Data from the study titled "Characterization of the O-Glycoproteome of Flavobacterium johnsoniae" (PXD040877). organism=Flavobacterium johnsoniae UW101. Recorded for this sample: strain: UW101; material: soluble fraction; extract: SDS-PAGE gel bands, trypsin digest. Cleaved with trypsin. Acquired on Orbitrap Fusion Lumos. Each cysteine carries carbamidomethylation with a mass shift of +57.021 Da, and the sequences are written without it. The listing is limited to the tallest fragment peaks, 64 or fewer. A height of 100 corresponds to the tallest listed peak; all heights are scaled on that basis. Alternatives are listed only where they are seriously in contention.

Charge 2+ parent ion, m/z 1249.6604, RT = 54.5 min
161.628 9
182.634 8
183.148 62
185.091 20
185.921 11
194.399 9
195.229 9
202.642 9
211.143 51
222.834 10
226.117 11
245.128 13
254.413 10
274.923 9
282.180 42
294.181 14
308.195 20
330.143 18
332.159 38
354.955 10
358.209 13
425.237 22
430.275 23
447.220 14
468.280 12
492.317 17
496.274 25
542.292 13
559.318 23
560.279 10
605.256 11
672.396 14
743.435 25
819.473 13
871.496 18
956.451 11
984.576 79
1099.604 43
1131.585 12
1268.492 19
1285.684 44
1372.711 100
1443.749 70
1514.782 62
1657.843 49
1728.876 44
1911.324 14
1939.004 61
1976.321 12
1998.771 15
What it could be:
#1 TTFPLPLAE(me)AASWDLQAIELAAR | 90%
Modified residues: methylation on E9
Chemical formula: C115H180N28O34
Monoisotopic mass: 2497.3217 Da
Precursor error: -6.2 ppm
Intensity explained: 79%
Bond coverage: 15 of 22
Source protein: Periplasmic beta-glucosidase (Fjoh_1567, A5FJM5)
Protein positions: 111-133
Species: Flavobacterium johnsoniae
Assigned peaks: 430.275 -> y4, 559.318 -> y5, 672.396 -> y6, 743.435 -> y7, 871.496 -> y8, 984.576 -> y9, 1099.604 -> y10, 1285.684 -> y11, 1372.711 -> y12, 1443.749 -> y13, 1514.782 -> y14, 1657.843 -> y15, 1728.876 -> y16, 1939.004 -> y18, 447.220 -> b4, 185.091 -> b2-H2O, 332.159 -> b3-H2O, 542.292 -> b5-H2O, 183.148 -> int(PL-CO), 211.143 -> int(PL), 245.128 -> int(FP), 282.180 -> int(PLA), 308.195 -> int(PLP), 358.209 -> int(FPL), 425.237 -> int(PLAE(me)), 492.317 -> int(PLPLA), 496.274 -> int(PLAE(me)A)